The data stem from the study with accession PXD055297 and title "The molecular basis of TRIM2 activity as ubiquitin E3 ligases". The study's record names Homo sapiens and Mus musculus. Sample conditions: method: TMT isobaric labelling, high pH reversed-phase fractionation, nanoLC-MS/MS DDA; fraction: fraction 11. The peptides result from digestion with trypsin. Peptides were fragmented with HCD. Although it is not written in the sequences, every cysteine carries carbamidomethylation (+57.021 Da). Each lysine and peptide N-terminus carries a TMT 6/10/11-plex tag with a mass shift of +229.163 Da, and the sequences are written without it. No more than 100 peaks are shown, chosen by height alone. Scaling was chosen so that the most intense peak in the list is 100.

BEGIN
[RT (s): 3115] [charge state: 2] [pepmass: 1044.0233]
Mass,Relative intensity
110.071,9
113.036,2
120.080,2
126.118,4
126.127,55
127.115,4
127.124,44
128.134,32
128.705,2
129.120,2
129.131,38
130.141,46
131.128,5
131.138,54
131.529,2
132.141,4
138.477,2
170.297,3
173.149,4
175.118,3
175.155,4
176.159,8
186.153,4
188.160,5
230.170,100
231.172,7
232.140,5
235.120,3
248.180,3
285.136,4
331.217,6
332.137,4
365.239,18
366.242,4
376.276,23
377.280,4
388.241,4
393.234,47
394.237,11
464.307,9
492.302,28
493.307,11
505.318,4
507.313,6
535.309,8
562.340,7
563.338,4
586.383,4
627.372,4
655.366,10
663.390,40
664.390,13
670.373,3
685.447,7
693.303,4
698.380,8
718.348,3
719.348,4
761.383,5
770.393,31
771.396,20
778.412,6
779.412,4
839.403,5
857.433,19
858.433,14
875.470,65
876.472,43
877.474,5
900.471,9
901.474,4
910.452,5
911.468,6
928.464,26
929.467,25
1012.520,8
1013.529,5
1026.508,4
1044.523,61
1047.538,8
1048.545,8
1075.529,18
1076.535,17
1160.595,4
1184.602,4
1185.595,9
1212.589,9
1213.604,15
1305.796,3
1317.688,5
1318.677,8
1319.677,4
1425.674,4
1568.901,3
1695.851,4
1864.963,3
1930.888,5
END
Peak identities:
  376.276 y1
  505.318 y2
  562.340 y3
  663.390 y4
  778.412 y5
  875.470 y6
  1012.520 y7
  393.234 b1
  492.302 b2
  655.366 b3
  770.393 b4
  857.433 b5
  928.464 b6
  1075.529 b7
  1212.589 b8
  761.383 y5-17
  1213.604 y9-17
  910.452 b6-18
  365.239 a1
  464.307 a2
  627.372 a3
  900.471 a6
  1047.538 a7
  1184.602 a8
  235.120 internal-HP
  285.136 internal-FH
  110.071 imm H
  120.080 imm F
  230.170 intact tag
  126.118 reporter ion
  126.127 reporter ion
  127.124 reporter ion
  128.134 reporter ion
  129.131 reporter ion
  130.141 reporter ion
  131.138 reporter ion
  132.141 reporter ion iso1
  231.172 intact tag iso1
  366.242 a1 iso1
  377.280 y1 iso1
  394.237 b1 iso1
  493.307 b2 iso1
  563.338 y3 iso1
  664.390 y4 iso1
  771.396 b4 iso1
  779.412 y5 iso1
  858.433 b5 iso1
  876.472 y6 iso1
  877.474 y6 iso2
  901.474 a6 iso1
  929.467 b6 iso1
  1013.529 y7 iso1
  1048.545 a7 iso1
  1076.535 b7 iso1
Possible identities:
1. YVYDSAFHPDTGEK	confident
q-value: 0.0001; Precursor neutral mass: 2086.032 Da; Residues the ladder does not order: none